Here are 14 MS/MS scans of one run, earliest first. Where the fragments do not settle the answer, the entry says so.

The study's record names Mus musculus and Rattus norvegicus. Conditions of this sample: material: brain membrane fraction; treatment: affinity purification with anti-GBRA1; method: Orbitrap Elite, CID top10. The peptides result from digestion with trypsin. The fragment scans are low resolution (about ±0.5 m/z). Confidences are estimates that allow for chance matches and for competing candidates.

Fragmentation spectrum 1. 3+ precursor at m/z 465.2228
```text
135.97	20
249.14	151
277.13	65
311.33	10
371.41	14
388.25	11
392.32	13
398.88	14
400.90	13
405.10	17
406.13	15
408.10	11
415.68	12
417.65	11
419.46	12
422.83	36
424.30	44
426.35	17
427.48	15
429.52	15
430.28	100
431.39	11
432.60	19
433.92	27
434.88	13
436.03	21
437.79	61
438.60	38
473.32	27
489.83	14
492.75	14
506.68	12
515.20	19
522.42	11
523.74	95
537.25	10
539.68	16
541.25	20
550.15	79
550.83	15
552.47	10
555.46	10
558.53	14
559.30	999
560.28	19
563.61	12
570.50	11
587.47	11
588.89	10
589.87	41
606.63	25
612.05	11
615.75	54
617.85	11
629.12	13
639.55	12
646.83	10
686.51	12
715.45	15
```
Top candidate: YLATASTMDH[+57.0215]AR
Confidence: tentative, 40%
Competing matches: YLATASTMD[+57.0215]HAR (speculative, 25%); YLATASTM[+57.0215]DHAR (speculative, 10%); another sequence or form (speculative, 25%)
The fragments leave the site open.
Precursor neutral mass: 1392.647 Da
Annotated peaks under the best match: 249.14 is a2; 277.13 is b2; 437.79 is y7^2; 473.32 is y8^2; 523.74 is y9^2; 559.30 is y10^2; 615.75 is y11^2

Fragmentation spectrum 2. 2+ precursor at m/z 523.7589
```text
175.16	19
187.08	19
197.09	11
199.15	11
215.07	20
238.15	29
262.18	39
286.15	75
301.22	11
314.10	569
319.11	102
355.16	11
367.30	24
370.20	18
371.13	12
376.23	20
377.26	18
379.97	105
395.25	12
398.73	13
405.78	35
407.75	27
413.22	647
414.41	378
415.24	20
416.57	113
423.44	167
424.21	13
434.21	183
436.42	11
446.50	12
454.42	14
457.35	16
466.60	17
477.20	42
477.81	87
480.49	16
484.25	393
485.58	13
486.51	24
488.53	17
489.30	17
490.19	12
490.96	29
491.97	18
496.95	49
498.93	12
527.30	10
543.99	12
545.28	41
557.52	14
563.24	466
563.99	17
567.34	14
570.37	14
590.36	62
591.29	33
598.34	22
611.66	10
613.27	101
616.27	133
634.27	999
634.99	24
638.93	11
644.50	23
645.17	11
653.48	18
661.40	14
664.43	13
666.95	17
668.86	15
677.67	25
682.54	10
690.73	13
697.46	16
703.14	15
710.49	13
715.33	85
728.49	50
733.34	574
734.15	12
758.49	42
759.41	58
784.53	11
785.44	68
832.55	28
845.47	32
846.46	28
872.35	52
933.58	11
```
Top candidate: [+27.9949]-SVVVAEDGSR
Confidence: good, 90%
Molecular formula: C42H71N13O18
Intensity explained: 70%
Backbone bonds with an ion: 8 of 9
Precursor neutral mass: 1045.503 Da
Annotated peaks: 262.18 is y2; 286.15 is a3; 314.10 is b3; 319.11 is y3; 367.30 is y7^2; 413.22 is b4; 416.57 is y8^2; 434.21 is y4; 484.25 is b5; 545.28 is y5-H2O; 563.24 is y5; 613.27 is b6; 616.27 is y6-H2O; 634.27 is y6; 715.33 is y7-H2O; 733.34 is y7; 734.15 is y7 M+1; 785.44 is b8; 832.55 is y8; 872.35 is b9

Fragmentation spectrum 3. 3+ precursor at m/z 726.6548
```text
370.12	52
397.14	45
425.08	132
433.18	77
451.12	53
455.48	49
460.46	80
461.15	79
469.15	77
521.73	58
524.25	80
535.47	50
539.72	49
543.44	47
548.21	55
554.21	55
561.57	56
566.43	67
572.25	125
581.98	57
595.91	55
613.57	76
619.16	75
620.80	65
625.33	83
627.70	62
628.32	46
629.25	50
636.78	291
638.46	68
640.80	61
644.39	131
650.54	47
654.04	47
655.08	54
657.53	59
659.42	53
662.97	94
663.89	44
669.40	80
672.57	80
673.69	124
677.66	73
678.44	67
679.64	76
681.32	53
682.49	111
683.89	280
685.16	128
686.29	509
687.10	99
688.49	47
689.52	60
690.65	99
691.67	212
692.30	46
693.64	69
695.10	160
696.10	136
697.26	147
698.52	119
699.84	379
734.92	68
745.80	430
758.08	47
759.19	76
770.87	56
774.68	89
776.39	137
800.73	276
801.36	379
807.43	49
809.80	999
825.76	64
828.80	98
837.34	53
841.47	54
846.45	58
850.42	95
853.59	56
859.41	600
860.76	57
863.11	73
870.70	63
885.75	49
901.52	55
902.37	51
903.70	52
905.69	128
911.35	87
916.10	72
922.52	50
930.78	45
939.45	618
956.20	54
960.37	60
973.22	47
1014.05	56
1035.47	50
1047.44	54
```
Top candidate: S[+27.9949]GQC[+57.0215]VQAFETHESDVNSVR
Confidence: tentative, 45%
Competing matches: [+27.9949]-SGQC[+57.0215]VQAFETHESDVNSVR (tentative, 40%); another sequence or form (speculative, 15%)
The fragments leave the site open.
Precursor neutral mass: 2176.943 Da
Annotated peaks under the best match: 425.08 is y11^3; 461.15 is b4; 572.25 is y10^2; 636.78 is y11^2; 745.80 is y13^2 or b13^2; 776.39 is y7; 809.80 is y14^2; 850.42 is y15-H2O^2; 859.41 is y15^2; 939.45 is y16^2; 1035.47 is b9

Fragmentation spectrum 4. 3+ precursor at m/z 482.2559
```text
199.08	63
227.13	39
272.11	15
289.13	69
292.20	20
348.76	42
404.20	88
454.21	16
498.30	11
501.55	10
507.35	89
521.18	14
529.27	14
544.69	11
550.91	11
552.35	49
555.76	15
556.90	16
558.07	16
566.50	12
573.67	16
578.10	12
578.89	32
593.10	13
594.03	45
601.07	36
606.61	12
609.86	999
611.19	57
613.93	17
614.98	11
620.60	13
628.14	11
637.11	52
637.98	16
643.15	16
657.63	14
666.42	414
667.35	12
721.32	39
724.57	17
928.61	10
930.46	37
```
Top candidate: ILDRLLD[-18.0106]GYDNR
Confidence: fair, 80%
Competing matches: another sequence or form (speculative, 20%)
Precursor neutral mass: 1443.746 Da
Annotated peaks: 199.08 is a2; 227.13 is b2; 289.13 is y2; 404.20 is y3; 552.35 is y9^2; 578.89 is b10^2; 609.86 is y10^2; 666.42 is y11^2; 721.32 is y6; 930.46 is y8-NH3

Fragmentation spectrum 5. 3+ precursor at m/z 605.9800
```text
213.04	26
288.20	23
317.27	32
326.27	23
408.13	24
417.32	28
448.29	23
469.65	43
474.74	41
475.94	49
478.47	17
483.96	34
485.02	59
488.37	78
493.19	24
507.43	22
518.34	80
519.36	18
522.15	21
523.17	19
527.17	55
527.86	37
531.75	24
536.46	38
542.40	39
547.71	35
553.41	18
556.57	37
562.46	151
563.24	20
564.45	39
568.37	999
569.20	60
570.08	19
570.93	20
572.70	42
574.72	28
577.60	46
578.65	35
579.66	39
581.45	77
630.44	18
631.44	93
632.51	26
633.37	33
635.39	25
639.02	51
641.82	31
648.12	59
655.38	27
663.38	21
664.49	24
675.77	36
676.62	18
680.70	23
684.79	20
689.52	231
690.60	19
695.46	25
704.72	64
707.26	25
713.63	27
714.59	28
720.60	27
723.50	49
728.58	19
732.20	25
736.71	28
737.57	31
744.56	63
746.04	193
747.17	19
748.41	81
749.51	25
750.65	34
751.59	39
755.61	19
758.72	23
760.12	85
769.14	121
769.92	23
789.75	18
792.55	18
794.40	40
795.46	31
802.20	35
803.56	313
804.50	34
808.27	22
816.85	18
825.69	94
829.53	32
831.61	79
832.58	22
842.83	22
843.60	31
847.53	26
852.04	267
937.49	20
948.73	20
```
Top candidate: IPDLTDVNSIDK[+57.0215]WSR
Confidence: fair, 70%
Competing matches: IPDLTDVNSID[+57.0215]KWSR (speculative, 5%); another sequence or form (speculative, 25%)
The fragments leave the site open.
Precursor neutral mass: 1814.918 Da
Annotated peaks under the best match: 326.27 is b3; 448.29 is y3; 562.46 is y14-H2O^3; 568.37 is y14^3; 633.37 is y4; 655.38 is b6; 689.52 is y11^2; 746.04 is y12^2; 748.41 is y5; 749.51 is y5 M+1; 769.14 is b13-H2O^2; 803.56 is y13^2; 852.04 is y14^2

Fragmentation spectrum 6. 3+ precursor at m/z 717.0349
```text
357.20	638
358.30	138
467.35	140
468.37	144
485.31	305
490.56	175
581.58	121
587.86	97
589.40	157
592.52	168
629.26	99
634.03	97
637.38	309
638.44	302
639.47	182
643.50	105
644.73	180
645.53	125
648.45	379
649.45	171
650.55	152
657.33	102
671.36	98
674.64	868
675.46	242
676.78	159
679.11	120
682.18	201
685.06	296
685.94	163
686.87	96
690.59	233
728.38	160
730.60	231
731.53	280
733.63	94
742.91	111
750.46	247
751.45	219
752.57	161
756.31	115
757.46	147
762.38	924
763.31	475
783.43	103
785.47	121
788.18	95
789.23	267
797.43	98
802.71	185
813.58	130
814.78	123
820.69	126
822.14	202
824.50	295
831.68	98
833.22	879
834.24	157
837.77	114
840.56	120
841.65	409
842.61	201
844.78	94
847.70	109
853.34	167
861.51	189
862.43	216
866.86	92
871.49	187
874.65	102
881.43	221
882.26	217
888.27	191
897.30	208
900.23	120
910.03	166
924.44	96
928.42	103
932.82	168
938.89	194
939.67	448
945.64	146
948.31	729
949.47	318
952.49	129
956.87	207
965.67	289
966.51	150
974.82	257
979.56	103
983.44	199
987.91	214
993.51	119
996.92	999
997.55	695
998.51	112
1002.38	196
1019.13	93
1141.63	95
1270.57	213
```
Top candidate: [+27.9949]-AIAQSGTAISSWSVNYQPLK
Confidence: fair, 65%
Competing matches: AIAQS[+27.9949]GTAISSWSVNYQPLK (speculative, 20%); another sequence or form (speculative, 15%)
The fragments leave the site open.
Precursor neutral mass: 2148.083 Da
Annotated peaks under the best match: 357.20 is y3; 358.30 is y3 M+1; 485.31 is y4; 648.45 is y5; 649.45 is y5 M+1; 657.33 is b7; 728.38 is b8; 762.38 is y6; 763.31 is y6 M+1; 797.43 is y14^2; 833.22 is b16^2; 841.65 is b9; 842.61 is b9 M+1; 861.51 is y7; 928.42 is b10; 945.64 is b18^2; 948.31 is y8; 949.47 is y8 M+1

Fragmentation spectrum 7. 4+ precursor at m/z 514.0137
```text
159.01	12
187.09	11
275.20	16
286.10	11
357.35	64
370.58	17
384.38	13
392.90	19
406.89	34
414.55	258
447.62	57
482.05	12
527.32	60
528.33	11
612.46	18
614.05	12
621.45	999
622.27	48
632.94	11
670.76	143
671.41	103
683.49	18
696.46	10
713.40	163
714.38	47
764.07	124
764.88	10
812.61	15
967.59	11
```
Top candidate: VADQLWVPDTYFLN[+0.9840]DKK
Confidence: fair, 80%
Competing matches: another sequence or form (speculative, 20%)
Precursor neutral mass: 2052.026 Da
Annotated peaks: 357.35 is b6^2; 406.89 is b7^2; 414.55 is y10^3 or b4; 447.62 is y11^3; 527.32 is b5; 528.33 is b5 M+1; 621.45 is y10^2; 670.76 is y11^2; 713.40 is b6; 714.38 is b6 M+1; 764.07 is y12^2

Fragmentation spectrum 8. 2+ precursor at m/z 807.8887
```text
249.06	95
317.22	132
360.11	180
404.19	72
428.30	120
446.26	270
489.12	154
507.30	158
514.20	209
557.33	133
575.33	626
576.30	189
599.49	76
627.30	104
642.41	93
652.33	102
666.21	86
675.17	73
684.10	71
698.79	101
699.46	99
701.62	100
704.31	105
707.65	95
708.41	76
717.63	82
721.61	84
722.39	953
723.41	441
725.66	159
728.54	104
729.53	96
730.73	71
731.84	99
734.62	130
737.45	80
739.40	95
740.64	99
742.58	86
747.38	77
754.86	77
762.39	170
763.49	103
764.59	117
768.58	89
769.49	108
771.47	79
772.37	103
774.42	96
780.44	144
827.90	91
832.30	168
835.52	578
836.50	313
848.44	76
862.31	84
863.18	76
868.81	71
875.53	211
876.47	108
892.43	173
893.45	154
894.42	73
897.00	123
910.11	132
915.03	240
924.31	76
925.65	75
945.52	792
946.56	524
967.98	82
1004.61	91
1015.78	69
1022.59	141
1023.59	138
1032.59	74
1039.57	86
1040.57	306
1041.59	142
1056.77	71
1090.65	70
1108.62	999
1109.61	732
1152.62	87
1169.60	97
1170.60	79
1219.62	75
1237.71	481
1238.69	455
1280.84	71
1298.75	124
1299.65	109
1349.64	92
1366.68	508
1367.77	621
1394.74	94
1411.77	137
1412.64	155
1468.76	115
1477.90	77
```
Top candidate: none found
Precursor neutral mass: 1613.763 Da

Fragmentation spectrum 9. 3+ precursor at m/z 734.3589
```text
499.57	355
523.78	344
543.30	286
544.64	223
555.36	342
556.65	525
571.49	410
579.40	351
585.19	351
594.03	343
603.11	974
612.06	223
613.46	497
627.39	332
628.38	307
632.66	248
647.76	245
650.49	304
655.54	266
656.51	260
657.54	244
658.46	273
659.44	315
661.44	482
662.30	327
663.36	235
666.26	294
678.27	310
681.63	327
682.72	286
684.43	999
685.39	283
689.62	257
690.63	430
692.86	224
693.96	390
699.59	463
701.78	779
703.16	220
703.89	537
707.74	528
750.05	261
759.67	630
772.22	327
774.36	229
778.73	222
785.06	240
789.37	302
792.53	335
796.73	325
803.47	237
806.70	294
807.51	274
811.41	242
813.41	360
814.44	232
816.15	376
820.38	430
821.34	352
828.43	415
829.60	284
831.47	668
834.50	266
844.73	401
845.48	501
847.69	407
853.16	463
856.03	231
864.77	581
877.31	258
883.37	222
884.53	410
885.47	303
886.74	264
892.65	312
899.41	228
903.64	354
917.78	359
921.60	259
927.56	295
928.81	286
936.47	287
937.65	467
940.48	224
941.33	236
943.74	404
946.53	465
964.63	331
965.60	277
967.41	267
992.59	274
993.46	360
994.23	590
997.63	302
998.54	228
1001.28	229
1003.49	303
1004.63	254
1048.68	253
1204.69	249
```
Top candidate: VTEQLIEAISNGD[+57.0215]FESYTK
Confidence: speculative, 30%
Competing matches: VTEQLIEAISNGDFE[+57.0215]SYTK (speculative, 20%); VTEQLIEAISNGDFESYTK[+57.0215] (speculative, 15%); another sequence or form (speculative, 35%)
The fragments leave the site open.
Precursor neutral mass: 2200.055 Da
Annotated peaks under the best match: 499.57 is b9^2; 571.49 is b5; 603.11 is y10^2; 627.39 is y5; 659.44 is y11^2; 684.43 is b6; 685.39 is b6 M+1; 759.67 is y13^2; 774.36 is y6; 813.41 is b7; 814.44 is b7 M+1; 816.15 is y14^2; 884.53 is b8; 936.47 is y16^2; 946.53 is y7; 997.63 is b9; 998.54 is b9 M+1; 1001.28 is y17^2; 1003.49 is y8; 1204.69 is y10

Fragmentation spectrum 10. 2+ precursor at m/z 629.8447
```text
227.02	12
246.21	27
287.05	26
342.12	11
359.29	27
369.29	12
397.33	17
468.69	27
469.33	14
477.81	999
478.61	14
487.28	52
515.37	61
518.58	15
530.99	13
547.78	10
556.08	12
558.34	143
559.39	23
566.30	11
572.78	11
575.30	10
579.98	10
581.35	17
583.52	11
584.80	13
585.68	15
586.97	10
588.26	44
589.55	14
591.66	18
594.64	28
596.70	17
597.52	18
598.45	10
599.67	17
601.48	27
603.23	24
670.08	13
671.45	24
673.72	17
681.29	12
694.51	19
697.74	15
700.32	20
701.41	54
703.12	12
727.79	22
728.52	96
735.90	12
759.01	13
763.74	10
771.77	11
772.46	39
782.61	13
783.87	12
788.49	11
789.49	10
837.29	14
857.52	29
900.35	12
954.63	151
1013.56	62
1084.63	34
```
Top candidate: [+27.9949]-LYPEGLAQLAR
Confidence: good, 90%
Molecular formula: C57H91N15O17
Intensity explained: 70%
Backbone bonds with an ion: 9 of 10
Precursor neutral mass: 1257.675 Da
Annotated peaks: 246.21 is y2; 287.05 is b2-H2O; 359.29 is y3; 477.81 is y9^2; 487.28 is y4; 558.34 is y5; 588.26 is b5; 671.45 is y6; 701.41 is b6; 728.52 is y7; 772.46 is b7; 857.52 is y8; 954.63 is y9; 1013.56 is b9; 1084.63 is b10

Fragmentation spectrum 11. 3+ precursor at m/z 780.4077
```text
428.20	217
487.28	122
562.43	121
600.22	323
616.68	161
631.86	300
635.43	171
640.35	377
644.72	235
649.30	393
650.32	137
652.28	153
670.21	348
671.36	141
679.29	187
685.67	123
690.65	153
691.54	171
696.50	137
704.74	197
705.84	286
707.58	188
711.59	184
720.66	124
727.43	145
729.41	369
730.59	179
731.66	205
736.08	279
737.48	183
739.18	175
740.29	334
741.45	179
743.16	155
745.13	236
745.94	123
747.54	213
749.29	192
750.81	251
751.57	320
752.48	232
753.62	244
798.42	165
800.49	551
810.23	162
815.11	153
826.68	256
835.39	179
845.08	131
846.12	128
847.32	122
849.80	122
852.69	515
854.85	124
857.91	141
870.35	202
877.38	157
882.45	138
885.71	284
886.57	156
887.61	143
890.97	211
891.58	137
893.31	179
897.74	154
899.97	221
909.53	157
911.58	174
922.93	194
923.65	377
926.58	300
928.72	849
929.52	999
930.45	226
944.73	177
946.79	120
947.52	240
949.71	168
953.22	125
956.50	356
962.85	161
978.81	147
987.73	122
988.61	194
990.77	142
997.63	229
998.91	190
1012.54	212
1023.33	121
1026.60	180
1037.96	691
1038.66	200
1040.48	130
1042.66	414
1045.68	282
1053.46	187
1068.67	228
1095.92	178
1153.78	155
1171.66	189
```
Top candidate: [+27.9949]-VHYLEQQNKEIEAEIQALR
Confidence: good, 85%
Competing matches: another sequence or form (speculative, 15%)
Molecular formula: C102H163N29O34
Intensity explained: 31%
Backbone bonds with an ion: 15 of 18
Taxon: Mus musculus
Precursor neutral mass: 2338.201 Da
Annotated peaks: 428.20 is b3; 487.28 is y4; 600.22 is y5; 649.30 is b10^2; 670.21 is b5; 671.36 is b5 M+1; 705.84 is b11^2; 707.58 is y12^2; 729.41 is y6; 730.59 is y6 M+1; 798.42 is b6; 800.49 is y7; 899.97 is y15^2; 926.58 is b7; 929.52 is y8; 930.45 is y8 M+1; 956.50 is y16^2; 1026.60 is b17^2; 1037.96 is y17^2; 1040.48 is b8; 1042.66 is y9; 1171.66 is y10

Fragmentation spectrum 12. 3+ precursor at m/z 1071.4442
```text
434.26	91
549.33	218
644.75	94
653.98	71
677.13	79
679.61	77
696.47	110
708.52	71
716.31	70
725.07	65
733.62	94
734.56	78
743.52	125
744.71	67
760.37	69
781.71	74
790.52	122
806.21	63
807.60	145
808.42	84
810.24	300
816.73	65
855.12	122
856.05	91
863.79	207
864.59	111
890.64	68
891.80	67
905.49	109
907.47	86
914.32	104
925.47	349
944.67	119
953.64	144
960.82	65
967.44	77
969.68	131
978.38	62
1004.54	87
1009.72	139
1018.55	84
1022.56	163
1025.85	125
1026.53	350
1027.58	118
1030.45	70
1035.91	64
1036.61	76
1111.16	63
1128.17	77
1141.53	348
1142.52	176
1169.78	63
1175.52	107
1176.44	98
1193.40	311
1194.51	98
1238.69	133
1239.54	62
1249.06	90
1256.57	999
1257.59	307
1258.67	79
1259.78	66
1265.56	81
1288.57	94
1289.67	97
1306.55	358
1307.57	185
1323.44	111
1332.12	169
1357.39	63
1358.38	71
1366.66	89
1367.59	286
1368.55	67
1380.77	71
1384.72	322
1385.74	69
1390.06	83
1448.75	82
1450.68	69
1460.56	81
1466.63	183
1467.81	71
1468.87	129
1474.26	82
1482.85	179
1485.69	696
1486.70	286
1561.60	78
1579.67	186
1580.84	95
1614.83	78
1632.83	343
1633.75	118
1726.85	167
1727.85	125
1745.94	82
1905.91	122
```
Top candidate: EFHC[+57.0215]GFEDGNIC[+57.0215]LFTQDDTDNFDWTK as its M+1 isotope
Confidence: firm, 99%
Molecular formula: C140H191N35O49S2
Intensity explained: 71%
Backbone bonds with an ion: 15 of 25
Precursor neutral mass: 3211.311 Da (M+1 peak)
Annotated peaks: 434.26 is y3; 549.33 is y4; 653.98 is b11^2; 696.47 is y5; 743.52 is y12^2; 760.37 is b6-H2O; 790.52 is b13^2; 810.24 is y6; 855.12 is b14-H2O^2; 863.79 is b14^2; 905.49 is b15-H2O^2; 907.47 is b7 or y7-H2O; 914.32 is b15^2; 925.47 is y7; 944.67 is y15-H2O^2; 953.64 is y15^2; 969.68 is b16-H2O^2; 978.38 is b16^2; 1026.53 is y8; 1027.58 is y8 M+1; 1035.91 is b17^2; 1141.53 is y9; 1142.52 is y9 M+1; 1175.52 is b10-H2O; 1193.40 is b10; 1194.51 is b10 M+1; 1256.57 is y10; 1257.59 is y10 M+1; 1288.57 is b11-H2O; 1306.55 is b11; 1307.57 is b11 M+1; 1332.12 is b22^2; 1366.66 is y11-H2O; 1367.59 is y11-NH3; 1368.55 is y11-NH3 M+1; 1380.77 is b23-H2O^2; 1384.72 is y11; 1385.74 is y11 M+1; 1466.63 is b12; 1467.81 is b12 M+1; 1482.85 is b24^2; 1485.69 is y12; 1486.70 is y12 M+1; 1561.60 is b13-H2O; 1579.67 is b13; 1580.84 is b13 M+1; 1614.83 is y13-H2O; 1632.83 is y13; 1633.75 is y13 M+1; 1726.85 is b14; 1727.85 is b14 M+1; 1745.94 is y14; 1905.91 is y15

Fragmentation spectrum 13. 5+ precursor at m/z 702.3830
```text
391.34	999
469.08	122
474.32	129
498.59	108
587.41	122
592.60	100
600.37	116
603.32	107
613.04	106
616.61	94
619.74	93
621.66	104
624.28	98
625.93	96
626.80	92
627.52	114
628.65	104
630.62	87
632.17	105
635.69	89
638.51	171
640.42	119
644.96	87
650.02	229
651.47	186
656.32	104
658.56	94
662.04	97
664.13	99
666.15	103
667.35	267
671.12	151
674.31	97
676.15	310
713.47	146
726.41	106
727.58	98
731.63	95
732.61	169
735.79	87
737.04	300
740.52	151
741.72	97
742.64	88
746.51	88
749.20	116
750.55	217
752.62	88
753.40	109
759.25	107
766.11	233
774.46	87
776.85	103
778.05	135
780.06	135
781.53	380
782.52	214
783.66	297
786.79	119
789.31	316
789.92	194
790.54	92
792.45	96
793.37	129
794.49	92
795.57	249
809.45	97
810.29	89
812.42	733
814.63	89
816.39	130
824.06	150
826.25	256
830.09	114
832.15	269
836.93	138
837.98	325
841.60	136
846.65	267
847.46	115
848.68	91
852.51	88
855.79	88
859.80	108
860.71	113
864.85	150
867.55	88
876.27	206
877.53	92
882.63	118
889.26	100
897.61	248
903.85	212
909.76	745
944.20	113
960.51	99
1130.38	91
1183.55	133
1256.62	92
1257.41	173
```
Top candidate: VAAQVDGGAQVQQVLNIEC[+57.0215]LRDFLTPPLLSVR as its M+1 isotope
Confidence: good, 85%
Competing matches: another sequence or form (speculative, 15%)
Molecular formula: C154H256N44O47S
Intensity explained: 17%
Backbone bonds with an ion: 7 of 31
Precursor neutral mass: 3506.879 Da (M+1 peak)
Annotated peaks: 391.34 is y7^2; 474.32 is y4; 587.41 is y5; 781.53 is y7; 782.52 is y7 M+1; 789.92 is b16^2; 846.65 is b17^2; 882.63 is y8; 897.61 is b10; 1256.62 is b23^2 or y21^2

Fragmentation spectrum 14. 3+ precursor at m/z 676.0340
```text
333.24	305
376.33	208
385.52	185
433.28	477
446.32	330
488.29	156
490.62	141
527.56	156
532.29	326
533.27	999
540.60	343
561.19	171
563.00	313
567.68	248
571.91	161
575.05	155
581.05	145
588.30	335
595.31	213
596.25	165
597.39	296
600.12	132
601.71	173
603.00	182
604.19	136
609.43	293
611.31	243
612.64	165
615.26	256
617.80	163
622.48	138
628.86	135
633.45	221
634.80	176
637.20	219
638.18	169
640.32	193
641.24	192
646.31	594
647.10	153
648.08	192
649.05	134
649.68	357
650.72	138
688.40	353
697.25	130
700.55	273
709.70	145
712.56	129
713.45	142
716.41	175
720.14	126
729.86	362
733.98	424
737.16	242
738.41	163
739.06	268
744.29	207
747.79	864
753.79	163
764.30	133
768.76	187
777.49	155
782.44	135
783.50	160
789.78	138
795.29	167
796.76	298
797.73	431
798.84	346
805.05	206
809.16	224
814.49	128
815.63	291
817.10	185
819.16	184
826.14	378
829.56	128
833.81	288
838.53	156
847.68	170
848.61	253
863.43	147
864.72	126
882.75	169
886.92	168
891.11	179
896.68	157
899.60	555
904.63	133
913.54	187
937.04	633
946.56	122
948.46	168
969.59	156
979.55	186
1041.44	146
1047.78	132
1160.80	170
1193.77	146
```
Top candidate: [+27.9949]-TVFGVTTVLTMTTLSISAR
Confidence: good, 90%
Molecular formula: C89H152N22O29S
Intensity explained: 32%
Backbone bonds with an ion: 13 of 18
Precursor neutral mass: 2025.080 Da
Annotated peaks: 333.24 is y3; 376.33 is b3; 433.28 is b4; 446.32 is y4; 490.62 is y9^2; 532.29 is b5; 533.27 is y5; 540.60 is y10^2; 597.39 is y11^2; 633.45 is b6; 646.31 is y6; 716.41 is b7-H2O; 747.79 is b14^2 or y14^2; 797.73 is y15^2; 826.14 is y16^2; 847.68 is b16^2; 848.61 is y8; 899.60 is y17^2; 946.56 is b9; 979.55 is y9; 1193.77 is y11